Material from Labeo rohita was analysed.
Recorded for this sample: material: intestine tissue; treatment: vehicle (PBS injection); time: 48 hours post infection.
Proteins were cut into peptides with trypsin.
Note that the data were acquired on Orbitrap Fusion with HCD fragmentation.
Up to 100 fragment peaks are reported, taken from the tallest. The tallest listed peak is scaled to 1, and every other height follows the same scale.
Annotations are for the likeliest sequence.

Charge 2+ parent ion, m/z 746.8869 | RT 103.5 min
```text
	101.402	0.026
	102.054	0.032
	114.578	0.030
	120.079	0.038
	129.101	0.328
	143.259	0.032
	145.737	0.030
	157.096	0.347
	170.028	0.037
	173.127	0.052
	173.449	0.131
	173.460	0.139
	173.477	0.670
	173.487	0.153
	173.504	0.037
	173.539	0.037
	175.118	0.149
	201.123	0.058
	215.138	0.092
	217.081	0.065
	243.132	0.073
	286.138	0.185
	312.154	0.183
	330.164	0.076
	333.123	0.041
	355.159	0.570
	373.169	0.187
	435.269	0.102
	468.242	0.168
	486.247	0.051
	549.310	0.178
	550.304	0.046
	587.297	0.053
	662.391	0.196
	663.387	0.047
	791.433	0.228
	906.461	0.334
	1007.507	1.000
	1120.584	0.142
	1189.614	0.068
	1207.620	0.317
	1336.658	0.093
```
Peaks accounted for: 175.118 (y1 +R); 435.269 (y3 +FL); 549.310 (y4 +N); 662.391 (y5 +I); 791.433 (y6 +E); 906.461 (y7 +D); 1007.507 (y8 +T); 1120.584 (y9 +L); 1207.620 (y10 +S); 1336.658 (y11 +E); 157.096 (b1 +[Carbamyl]-L); 286.138 (b2 +E); 373.169 (b3 +S); 486.247 (b4 +L); 587.297 (b5 +T); 1189.614 (y10-H2O); 355.159 (b3-H2O); 468.242 (b4-H2O); 129.101 (a1); 173.127 (internal SL-CO); 201.123 (internal SL); 215.138 (internal LT); 217.081 (internal ES); 243.132 (internal EI); 312.154 (internal ESL-H2O); 330.164 (internal ESL); 102.054 (imm. E); 120.079 (imm. F)
Suggested sequence: [Carbamyl]-LESLTDEINFLR
Reliability: strong, 90%
Error: +1.6 ppm
Explained intensity: 79%
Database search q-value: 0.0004
Observed mass: 1491.759 Da
Order taken from the database: F10-L11